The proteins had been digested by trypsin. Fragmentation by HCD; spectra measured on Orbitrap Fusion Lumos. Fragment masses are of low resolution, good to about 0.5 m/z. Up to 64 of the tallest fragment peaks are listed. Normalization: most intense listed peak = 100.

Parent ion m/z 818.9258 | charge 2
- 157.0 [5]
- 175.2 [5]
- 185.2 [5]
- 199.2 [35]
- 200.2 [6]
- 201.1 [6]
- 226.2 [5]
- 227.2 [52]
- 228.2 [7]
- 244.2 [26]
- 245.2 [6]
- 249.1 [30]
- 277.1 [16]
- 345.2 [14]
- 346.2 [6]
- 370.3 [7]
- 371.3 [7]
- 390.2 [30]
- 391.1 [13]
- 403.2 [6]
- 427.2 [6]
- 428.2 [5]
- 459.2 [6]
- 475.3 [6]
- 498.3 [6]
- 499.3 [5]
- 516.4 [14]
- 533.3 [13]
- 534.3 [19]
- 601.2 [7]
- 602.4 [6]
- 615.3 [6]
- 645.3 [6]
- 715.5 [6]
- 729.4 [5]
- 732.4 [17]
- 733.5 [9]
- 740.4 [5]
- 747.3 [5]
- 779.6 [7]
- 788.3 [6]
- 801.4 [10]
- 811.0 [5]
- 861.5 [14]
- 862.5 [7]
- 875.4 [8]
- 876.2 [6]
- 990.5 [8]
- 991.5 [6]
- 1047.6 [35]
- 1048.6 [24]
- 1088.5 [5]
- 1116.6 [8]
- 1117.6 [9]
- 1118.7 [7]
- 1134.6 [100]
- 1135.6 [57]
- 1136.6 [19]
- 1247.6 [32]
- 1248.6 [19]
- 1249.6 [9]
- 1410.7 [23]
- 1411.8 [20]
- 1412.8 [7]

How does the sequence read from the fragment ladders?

The precursor has m/z 818.9258 and charge 2+, which gives a neutral mass of 1635.837 Da.

With water plus a proton (19.018) as the starting point, the y ladder from the C-terminus reads:
y(n) 516.4: +497.4 = a gap, not read here
y(n) 645.3: +128.9 = E
y(n) 732.4: +87.1 = S
y(n) 861.5: +129.1 = E
y(n) 990.5: +129.0 = E
y(n) 1047.6: +57.1 = G
y(n) 1134.6: +87.0 = S
y(n) 1247.6: +113.0 = L/I
y(n) 1410.7: +163.1 = Y
MH+ - last y ion: 226.1 = a gap that may be E + P, or L/I + L/I (this step gives no order)

b ladder (N-terminus first), start = proton (1.007):
b2 227.2: +226.2 = a gap that may be E + P, or L/I + L/I (this step gives no order)
b3 390.2: +163.0 = Y
b(n) 1249.6: +859.4 = a gap, not read here
(MH+ - H2O) less the final b ion: 369.2 = a gap, not read here

From b 1249.6, y 516.4 and the neutral mass: 128.1 = K/Q

Partial sequence: <gap 226.2>YLSGEESE(K/Q)<gap 369.2>. Read L as L or I.

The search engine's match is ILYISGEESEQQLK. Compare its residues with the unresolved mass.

Gap 226.2 -> IL (226.168)
Gap 369.2 -> QLK (369.238)
The whole peptide comes to 1635.836 Da, against 1635.837 measured.

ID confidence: 99%
What each peak is: a2+ 199.2 | b2+ 227.2 | y3-H2O+ 370.3 | b3+ 390.2 | a4+ 475.3 | y4-H2O+ 498.3 | y4+ 516.4 | y5+ 645.3 | y6-NH3+ 715.5 | y6+ 732.4 | y6+ 13C 733.5 | y7+ 861.5 | y7+ 13C 862.5 | y8+ 990.5 | y8+ 13C 991.5 | y9+ 1047.6 | y9+ 13C 1048.6 | y10-H2O+ 1116.6 | y10-NH3+ 1117.6 | y10-NH3+ 13C 1118.7 | y10+ 1134.6 | y10+ 13C 1135.6 | y11+ 1247.6 | y11+ 13C 1248.6 | b11+ 1249.6 | y12+ 1410.7 | y12+ 13C 1411.8